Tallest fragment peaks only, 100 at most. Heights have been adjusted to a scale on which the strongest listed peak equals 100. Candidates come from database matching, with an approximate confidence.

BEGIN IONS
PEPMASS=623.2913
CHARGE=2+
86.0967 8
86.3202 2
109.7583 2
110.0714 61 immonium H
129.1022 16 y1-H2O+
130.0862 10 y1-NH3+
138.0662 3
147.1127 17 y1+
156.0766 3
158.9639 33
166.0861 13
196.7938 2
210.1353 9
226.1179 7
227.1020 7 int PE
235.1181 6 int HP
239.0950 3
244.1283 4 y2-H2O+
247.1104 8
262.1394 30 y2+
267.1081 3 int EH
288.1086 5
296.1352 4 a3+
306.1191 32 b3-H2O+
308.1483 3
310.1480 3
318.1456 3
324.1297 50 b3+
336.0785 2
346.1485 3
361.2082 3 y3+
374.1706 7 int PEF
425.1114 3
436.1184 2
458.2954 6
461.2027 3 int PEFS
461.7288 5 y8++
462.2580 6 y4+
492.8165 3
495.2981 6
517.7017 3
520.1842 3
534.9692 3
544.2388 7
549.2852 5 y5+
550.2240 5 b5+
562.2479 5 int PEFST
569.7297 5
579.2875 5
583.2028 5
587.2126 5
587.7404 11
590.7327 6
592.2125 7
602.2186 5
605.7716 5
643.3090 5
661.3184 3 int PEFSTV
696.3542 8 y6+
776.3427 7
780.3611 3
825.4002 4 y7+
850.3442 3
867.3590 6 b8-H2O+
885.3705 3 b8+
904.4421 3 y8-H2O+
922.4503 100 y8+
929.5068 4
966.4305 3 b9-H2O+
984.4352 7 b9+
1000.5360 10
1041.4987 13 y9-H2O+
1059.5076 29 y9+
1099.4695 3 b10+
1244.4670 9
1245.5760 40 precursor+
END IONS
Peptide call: GEHPEFSTVDK, 0.99
Modifications: none
Molecular formula: C54H80N14O20
Monoisotopic mass: 1244.5673 Da
Neutral mass: 1244.568 Da
Residues whose order the peaks leave open: G1-E2

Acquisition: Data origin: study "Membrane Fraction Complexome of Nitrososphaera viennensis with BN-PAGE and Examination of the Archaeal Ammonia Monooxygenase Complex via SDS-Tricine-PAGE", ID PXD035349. Organism(s): Nitrososphaera viennensis EN76. Peptides were produced with trypsin as the protease. Analysis was carried out on Q Exactive HF. The peak lists were processed by MaxQuant, which moves fragments of known charge to their 1+ m/z.